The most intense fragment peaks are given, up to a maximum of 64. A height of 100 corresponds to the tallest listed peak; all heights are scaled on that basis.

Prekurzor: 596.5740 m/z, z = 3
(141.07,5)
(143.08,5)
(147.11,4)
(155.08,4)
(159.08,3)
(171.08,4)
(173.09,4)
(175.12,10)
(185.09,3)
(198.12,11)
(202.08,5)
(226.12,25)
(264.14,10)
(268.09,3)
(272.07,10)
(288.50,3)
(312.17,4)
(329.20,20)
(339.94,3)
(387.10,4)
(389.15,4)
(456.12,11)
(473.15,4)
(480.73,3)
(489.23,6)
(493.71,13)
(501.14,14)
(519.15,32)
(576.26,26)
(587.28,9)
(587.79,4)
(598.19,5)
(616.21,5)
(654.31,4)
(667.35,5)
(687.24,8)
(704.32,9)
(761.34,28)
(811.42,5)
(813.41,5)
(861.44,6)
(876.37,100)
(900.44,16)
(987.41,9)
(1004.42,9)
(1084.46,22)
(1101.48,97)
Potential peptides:
- EC(cam)DNPAPQN(deam)GGASC(cam)PGR	99%
Modifications: carbamidomethylation on C2, deamidation on N9 and carbamidomethylation on C14; Elemental formula: C68H106N24O29S2; Theoretical neutral mass: 1786.6999 Da; Mass error: +0.2 ppm; Intensity explained: 80%; Bond coverage: 11 of 16; Protein's organism: Homo sapiens; Order not fixed by the main ion series: E1-N4, G11-A12, P15-G16
Labelled peaks: [(141.07, "internal AS-18"), (155.08, "internal PG"), (159.08, "internal AS"), (175.12, "y1"), (198.12, "internal PQ-28"), (226.12, "internal PQ"), (272.07, "b2-18"), (312.17, "y3-17"), (329.20, "y3"), (387.10, "b3-18"), (489.23, "y4"), (493.71, "y10-18^2"), (501.14, "b4-18"), (519.15, "b4"), (576.26, "y5"), (598.19, "b5-18"), (616.21, "b5"), (687.24, "b6"), (704.32, "y7"), (761.34, "y8"), (876.37, "y9"), (987.41, "y10-17"), (1004.42, "y10"), (1084.46, "y11-17"), (1101.48, "y11")]

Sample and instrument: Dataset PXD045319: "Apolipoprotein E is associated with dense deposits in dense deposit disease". The sample analysed here came from Homo sapiens. Experimental condition: material: laser-microdissected glomeruli (FFPE kidney biopsy); clinical group: dense deposit disease. The digestion used trypsin.